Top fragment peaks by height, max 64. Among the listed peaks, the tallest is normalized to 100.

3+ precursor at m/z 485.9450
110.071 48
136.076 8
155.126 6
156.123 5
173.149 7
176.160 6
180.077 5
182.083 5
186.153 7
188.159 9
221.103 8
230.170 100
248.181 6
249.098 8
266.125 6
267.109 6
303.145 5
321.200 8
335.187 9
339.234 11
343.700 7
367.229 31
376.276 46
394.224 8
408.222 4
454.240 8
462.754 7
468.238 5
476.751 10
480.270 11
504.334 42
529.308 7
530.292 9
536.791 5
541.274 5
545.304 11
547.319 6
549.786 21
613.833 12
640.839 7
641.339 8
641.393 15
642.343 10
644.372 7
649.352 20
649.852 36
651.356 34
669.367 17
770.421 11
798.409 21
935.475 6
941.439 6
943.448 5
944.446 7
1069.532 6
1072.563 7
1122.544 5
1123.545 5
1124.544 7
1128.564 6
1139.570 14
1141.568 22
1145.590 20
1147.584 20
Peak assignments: y1 (376.276); y2 (504.334); y3 (641.393); y3++ (321.200); y6++ (545.304); b1 (367.229); b2 (530.292); b3++ (343.700); b4++ (408.222); b5++ (476.751); y6-NH3++ (536.791); b3-NH3 (669.367); b3-NH3++ (335.187); b4-NH3 (798.409); b5-NH3 (935.475); b5-NH3++ (468.238); a1 (339.234); precursor-NH3+++ (480.270); internal-EH-H2O (249.098); internal-HQ (266.125); internal-EH (267.109); immonium H (110.071); immonium Y (136.076); intact tag (230.170)
Suggested sequence: [TMT6plex]-HYREHQK[TMT6plex] - 0.99
Theoretical neutral mass: 1454.8148 Da | Precursor error: -1.1 ppm | Cleavages seen: 6 of 6 | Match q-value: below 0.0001 | Protein match: Isocitrate dehydrogenase [NADP], mitochondrial (Idh2, P54071) | Precursor neutral mass: 1454.813 Da

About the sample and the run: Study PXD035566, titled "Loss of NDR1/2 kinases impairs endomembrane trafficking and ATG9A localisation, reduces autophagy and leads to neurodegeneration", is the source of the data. In terms of species, the sample is from Mus musculus. Recorded for this sample: strain: C57BL/6J background; material: hippocampus; time: postnatal day 20; extract: total proteome (phospho-enrichment flow-through), high-pH reversed-phase fraction; tmt mix: 5 control and 5 Ndr1/2 double knockout hippocampi; fraction: high-pH fraction 4. Protein cleavage by trypsin. Instrument: Orbitrap Eclipse; fragmentation: HCD.